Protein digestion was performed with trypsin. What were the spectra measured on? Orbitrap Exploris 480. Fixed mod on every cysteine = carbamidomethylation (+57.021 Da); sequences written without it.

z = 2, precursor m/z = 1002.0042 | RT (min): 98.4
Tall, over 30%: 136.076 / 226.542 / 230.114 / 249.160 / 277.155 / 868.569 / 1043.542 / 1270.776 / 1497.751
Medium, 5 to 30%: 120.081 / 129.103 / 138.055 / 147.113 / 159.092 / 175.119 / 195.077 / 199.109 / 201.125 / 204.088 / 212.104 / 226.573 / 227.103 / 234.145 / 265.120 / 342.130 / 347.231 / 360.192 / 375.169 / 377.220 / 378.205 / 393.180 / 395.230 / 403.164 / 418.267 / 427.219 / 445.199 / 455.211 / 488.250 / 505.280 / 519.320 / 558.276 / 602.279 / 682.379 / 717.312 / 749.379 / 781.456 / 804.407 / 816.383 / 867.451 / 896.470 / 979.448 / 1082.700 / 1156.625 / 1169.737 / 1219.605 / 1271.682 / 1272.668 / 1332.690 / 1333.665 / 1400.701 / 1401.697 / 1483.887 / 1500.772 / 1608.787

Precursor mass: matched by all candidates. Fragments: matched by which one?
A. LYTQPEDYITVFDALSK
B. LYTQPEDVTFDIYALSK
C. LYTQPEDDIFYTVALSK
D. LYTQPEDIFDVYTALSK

The answer is LYTQPEDIFDVYTALSK, option D. b and y ions that find a matching peak: 10 for A, 10 for B, 11 for C and 15 for D.

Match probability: 99%
Fragment matches: 147.113: y1+; 234.145: y2+; 347.231: y3+; 418.267: y4+; 519.320: y5+; 682.379: y6+; 781.456: y7+; 896.470: y8+; 1043.542: y9+; 1156.625: y10+; 1400.701: y12+; 1497.751: y13+; 749.379: y13++; 277.155: b2+; 378.205: b3+; 129.103: y1-H2O+; 1608.787: y14-NH3+; 804.407: y14-H2O++; 360.192: b3-H2O+; 488.250: b4-H2O+; 249.160: a2+; 199.109: int PE-CO; 201.125: int LS; 212.104: int TQ-H2O; 227.103: int PE; 230.114: int TQ; 265.120: int YT; 342.130: int PED; 375.169: int YTQ-H2O; 393.180: int YTQ; 455.211: int PEDI; 717.312: int PEDIFD; 120.081: imm(F); 136.076: imm(Y); 1401.697: y12+ isotope